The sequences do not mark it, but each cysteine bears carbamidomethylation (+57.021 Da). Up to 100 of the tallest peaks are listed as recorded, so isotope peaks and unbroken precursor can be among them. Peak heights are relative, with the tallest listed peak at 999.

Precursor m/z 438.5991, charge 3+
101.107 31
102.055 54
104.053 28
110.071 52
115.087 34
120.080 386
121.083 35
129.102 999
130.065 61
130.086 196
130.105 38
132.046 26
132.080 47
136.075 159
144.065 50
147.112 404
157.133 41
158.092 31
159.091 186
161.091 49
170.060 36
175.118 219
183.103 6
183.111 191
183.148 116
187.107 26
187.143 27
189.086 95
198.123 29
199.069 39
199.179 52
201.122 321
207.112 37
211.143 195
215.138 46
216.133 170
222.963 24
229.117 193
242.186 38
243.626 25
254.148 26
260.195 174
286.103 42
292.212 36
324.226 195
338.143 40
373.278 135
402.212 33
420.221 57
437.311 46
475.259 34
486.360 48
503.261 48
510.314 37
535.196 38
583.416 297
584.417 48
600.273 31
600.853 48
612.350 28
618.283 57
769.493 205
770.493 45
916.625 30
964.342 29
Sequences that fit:
1. LDTSKWPLLLK: 99%
PTMs: none; Elemental formula: C63H104N14O16; Intensity explained: 57%; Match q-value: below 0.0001
Identified fragments: 129.102 [y1-H2O] | 147.112 [y1] | 201.122 [a2] | 583.416 [y5] | 769.493 [y6] | 130.086 [y1-NH3] | 324.226 [internal PLL] | 229.117 [b2] | 159.091 [W immonium] | 260.195 [y2] | 373.278 [y3] | 503.261 [internal TSKW] | 486.360 [y4] | 584.417 [y5 iso1] | 600.853 [y10 2+] | 437.311 [internal PLLL] | 770.493 [y6 iso1] | 242.186 [y2-H2O] | 130.105 [y1-H2O iso1] | 292.212 [y5 2+] | 402.212 [internal SKW] | 101.107 [K immonium] | 187.143 [y3 2+]

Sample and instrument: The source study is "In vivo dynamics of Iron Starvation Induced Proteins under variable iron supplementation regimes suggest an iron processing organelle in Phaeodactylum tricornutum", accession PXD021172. The sample under study is from Phaeodactylum tricornutum. Sample details: material: cells. Peptides were produced with trypsin as the protease. MS instrument: Q Exactive Plus.